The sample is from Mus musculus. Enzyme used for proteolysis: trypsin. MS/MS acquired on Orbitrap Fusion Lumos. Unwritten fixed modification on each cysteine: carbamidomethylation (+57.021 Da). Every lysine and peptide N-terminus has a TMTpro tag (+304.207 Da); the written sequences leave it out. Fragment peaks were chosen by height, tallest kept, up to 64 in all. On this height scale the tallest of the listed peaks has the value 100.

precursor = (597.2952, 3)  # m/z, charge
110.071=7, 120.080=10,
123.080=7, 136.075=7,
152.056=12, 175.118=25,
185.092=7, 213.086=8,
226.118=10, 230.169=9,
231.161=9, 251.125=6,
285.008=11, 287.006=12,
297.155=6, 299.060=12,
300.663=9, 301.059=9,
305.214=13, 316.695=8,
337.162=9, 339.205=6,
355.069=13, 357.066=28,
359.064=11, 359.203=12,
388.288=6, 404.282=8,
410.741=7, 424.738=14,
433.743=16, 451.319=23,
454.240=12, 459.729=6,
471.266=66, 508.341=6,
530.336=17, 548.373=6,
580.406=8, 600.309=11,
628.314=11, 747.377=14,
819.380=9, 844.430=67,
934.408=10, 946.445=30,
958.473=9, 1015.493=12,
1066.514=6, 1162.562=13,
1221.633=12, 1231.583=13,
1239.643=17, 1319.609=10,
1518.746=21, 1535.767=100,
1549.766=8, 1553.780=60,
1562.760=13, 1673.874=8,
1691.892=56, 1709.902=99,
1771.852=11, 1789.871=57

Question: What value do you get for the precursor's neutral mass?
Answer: A neutral mass of 1788.864 Da follows from (m/z − 1.00728) × 3.

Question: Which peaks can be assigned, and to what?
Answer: [(844.430, "y(7)"), (471.266, "y(4)"), (1789.871, "precursor"), (946.445, "b(5)"), (175.118, "y(1)"), (530.336, "b(2)-H3PO4"), (747.377, "y(6)"), (424.738, "b(5)-H3PO4^2"), (1231.583, "y(11)-H3PO4"), (1162.562, "y(10)"), (305.214, "cleaved tag"), (454.240, "y(4)-NH3"), (1221.633, "b(8)-H3PO4"), (1015.493, "y(9)"), (628.314, "b(2)"), (600.309, "y(5)"), (120.080, "immonium F"), (1319.609, "b(8)"), (958.473, "y(8)"), (231.161, "b(1)^2"), (339.205, "b(3)-H3PO4^2"), (297.155, "int PQA")]

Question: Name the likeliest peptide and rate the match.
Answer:
#1 RS[Phospho]FGNPFEPQAR | 99%

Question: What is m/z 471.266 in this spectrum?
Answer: It is y(4) at m/z 471.266: the last 4 residues (PQAR), charge 1+.